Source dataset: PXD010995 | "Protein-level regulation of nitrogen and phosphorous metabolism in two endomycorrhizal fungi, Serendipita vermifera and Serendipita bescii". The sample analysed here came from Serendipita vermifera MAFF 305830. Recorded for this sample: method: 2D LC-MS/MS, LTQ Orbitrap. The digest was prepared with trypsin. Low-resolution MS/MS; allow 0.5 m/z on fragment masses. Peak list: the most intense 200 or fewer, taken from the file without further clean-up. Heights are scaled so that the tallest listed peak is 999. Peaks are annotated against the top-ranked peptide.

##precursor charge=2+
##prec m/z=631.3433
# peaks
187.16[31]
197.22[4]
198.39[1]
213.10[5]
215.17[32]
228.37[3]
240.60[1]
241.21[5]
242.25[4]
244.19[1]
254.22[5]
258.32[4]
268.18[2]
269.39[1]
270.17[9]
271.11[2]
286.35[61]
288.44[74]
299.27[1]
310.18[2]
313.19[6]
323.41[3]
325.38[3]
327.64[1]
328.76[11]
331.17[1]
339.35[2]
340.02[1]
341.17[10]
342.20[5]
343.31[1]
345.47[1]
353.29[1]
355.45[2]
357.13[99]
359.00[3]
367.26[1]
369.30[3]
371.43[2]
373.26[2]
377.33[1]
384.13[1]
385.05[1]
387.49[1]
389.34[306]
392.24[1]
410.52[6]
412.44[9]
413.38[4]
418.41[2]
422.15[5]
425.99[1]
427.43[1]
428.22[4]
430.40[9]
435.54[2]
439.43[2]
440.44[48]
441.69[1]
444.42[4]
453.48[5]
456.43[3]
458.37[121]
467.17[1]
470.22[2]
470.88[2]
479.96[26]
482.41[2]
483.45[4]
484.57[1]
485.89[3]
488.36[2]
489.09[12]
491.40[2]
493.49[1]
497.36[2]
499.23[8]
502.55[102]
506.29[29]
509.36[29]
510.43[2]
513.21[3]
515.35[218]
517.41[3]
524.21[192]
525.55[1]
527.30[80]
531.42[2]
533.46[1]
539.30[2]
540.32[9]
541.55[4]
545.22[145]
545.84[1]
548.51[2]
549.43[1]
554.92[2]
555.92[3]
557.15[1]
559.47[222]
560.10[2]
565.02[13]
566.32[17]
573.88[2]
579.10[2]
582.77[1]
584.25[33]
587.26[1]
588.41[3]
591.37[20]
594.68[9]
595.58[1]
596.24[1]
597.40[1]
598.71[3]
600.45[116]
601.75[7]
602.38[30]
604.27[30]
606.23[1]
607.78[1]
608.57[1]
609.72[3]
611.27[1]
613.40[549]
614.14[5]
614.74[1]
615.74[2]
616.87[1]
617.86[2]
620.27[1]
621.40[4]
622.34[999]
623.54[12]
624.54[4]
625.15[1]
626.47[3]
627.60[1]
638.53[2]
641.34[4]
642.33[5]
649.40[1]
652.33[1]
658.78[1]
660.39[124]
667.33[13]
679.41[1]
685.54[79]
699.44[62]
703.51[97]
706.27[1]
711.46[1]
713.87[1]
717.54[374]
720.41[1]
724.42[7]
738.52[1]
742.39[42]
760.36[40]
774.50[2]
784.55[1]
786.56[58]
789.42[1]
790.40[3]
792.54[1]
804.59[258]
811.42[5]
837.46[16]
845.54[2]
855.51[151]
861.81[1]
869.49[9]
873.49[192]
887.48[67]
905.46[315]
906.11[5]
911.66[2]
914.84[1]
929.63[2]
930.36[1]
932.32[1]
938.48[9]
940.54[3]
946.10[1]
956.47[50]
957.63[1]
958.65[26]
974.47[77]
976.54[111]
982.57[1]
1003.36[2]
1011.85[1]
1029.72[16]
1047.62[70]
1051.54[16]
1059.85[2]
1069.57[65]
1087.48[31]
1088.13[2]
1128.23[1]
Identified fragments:
288.44,y(2) +IR
389.34,y(3) +T
502.55,y(4) +L
559.47,y(5) +G
660.39,y(6) +T
717.54,y(7) +G
804.59,y(8) +S
905.46,y(9) +T
976.54,y(10) +A
1047.62,y(11) +A
524.21,y(11)^2
215.17,b(2) +DV
286.35,b(3) +A
357.13,b(4) +A
458.37,b(5) +T
545.22,b(6) +S
602.38,b(7) +G
703.51,b(8) +T
760.36,b(9) +G
873.49,b(10) +L
974.47,b(11) +T
1087.48,b(12) +I
699.44,y(7)-18
786.56,y(8)-18
887.48,y(9)-18
958.65,y(10)-18
515.35,y(11)-18^2
440.44,b(5)-18
527.30,b(6)-18
584.25,b(7)-18
685.54,b(8)-18
742.39,b(9)-18
855.51,b(10)-18
956.47,b(11)-18
1069.57,b(12)-18
187.16,a(2)
622.34,precursor-18^2
957.63,b(11)-18+i
Call: DVAATSGTGLTIR, 99%
Chemical formula: C52H92N16O20
Calculated monoisotopic mass: 1260.6674 Da
Intensity explained: 80%
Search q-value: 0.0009
Taxon: Serendipita vermifera